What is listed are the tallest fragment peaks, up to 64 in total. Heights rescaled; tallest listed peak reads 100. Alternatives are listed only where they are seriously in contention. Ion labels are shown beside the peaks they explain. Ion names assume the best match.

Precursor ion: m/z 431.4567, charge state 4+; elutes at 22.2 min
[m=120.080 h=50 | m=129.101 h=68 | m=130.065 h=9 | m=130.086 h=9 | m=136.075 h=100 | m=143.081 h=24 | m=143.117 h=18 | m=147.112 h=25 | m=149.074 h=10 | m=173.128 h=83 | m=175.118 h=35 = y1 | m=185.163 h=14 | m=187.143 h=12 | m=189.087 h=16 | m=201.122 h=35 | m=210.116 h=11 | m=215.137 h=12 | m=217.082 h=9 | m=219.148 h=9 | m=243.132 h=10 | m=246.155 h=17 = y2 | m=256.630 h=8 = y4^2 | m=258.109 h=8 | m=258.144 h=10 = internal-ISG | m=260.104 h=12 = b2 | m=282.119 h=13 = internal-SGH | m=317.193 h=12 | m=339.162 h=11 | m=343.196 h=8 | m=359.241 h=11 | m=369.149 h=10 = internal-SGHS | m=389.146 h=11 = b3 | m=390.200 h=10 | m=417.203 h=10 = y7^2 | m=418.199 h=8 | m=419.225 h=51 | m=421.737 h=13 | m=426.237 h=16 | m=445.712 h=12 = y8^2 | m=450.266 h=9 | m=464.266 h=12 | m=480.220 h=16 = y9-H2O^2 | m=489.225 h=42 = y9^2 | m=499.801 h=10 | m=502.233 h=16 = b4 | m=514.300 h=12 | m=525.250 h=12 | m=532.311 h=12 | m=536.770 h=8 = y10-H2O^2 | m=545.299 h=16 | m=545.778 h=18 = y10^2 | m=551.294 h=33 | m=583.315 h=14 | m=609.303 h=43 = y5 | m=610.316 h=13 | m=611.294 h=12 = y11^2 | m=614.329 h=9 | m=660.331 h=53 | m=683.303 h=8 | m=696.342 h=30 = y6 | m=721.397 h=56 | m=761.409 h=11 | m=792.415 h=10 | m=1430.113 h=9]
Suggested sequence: MQELMISGHSPHEAR
Estimated probability: 0.99
Elemental formula: C71H115N23O23S2; Calculated mass: 1721.7978 Da; Error: -0.0 ppm; Intensity explained: 25%; Cleavages seen: 12 of 14; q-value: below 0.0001; Organism: Caenorhabditis elegans; Measured neutral mass: 1721.798 Da; Residues the ladder does not order: M1-Q2, H12-E13

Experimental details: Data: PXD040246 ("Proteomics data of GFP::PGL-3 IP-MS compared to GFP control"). The origin of the sample is Caenorhabditis elegans. The sample: material: embryos; treatment: heat stress (26 °C); extract: GFP-Trap immunoprecipitation. Enzyme used for proteolysis: trypsin. Spectra were acquired by HCD fragmentation; the instrument was Orbitrap Exploris 480.